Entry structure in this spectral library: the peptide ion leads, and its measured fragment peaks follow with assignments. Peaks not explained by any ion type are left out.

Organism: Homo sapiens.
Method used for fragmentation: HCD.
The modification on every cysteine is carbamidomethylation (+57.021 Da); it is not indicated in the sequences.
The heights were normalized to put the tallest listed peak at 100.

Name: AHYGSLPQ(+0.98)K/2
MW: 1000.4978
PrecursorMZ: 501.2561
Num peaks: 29
110.071 18 immonium H
129.102 17 y1-H2O
130.086 19 y1-NH3
136.076 4 immonium Y
147.113 26 y1
181.108 31 a2
199.107 9 internal PQ(+0.98)-CO
209.103 97 b2
227.102 20 internal PQ(+0.98)
258.144 10 y2-H2O
273.135 7 internal HY-CO
276.155 9 y2
290.113 9 internal YGS-H2O
301.129 5 internal HY
308.123 12 internal YGS
355.198 9 y3-H2O
372.165 18 b3
373.207 100 y3
429.187 5 b4
445.182 3 internal HYGS
465.736 16 y8(2+)
486.290 5 y4
498.207 7 b5-H2O
516.219 9 b5
573.322 4 y5
611.292 11 b6-H2O
629.302 13 b6
630.344 16 y6
793.407 31 y7
Reliability: 99%

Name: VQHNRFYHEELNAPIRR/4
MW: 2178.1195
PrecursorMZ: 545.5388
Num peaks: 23
110.072 36 immonium H
175.120 33 y1
211.109 19 b2-NH3
228.135 18 b2
271.183 11 y4(2+)
412.225 15 y10(3+)
420.266 30 y7(2+)
484.790 27 y8(2+)
488.760 29 y15(4+)
489.007 31 y15(4+) isotope
524.331 20 y4-NH3
541.361 10 y4
549.310 38 y9(2+)
605.653 19 y14(3+)
605.988 32 y14(3+) isotope
617.839 31 y10(2+)
651.341 100 y15(3+)
670.809 12 b10(2+)
694.025 10 y16(3+)
694.362 24 y16(3+) isotope
709.411 9 y6-NH3
718.346 11 b11-H2O(2+)
945.466 10 b7
Reliability: 99%

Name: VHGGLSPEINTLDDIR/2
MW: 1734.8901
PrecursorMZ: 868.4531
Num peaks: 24
110.071 30 immonium H
175.119 19 y1
195.088 11 internal HG
209.140 27 a2
216.098 9 internal NT
237.135 100 b2
252.109 7 internal HGG
288.203 95 y2
294.156 16 b3
351.178 19 b4
365.194 12 internal HGGL
403.230 22 y3
436.266 14 a5
464.261 18 b5
533.282 13 b6-H2O
551.294 14 b6
818.919 20 y15(2+)
846.429 9 y7
959.518 10 y8
1185.611 71 y10
1272.642 43 y11
1385.728 10 y12
1442.748 17 y13
1499.770 80 y14
Reliability: 99%

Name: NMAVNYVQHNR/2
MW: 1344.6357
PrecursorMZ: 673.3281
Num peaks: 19
110.072 5 immonium H
136.077 4 immonium Y
175.119 9 y1
218.097 26 a2
229.065 28 b2-NH3
246.091 99 b2
278.117 5 internal NY
289.163 19 y2
300.102 10 b3-NH3
317.128 71 b3
409.197 7 y3-NH3
426.222 29 y3
554.279 45 y4
653.349 45 y5
816.408 34 y6
913.427 9 y7-NH3
930.458 100 y7
1029.525 56 y8
1100.561 39 y9
Reliability: 99%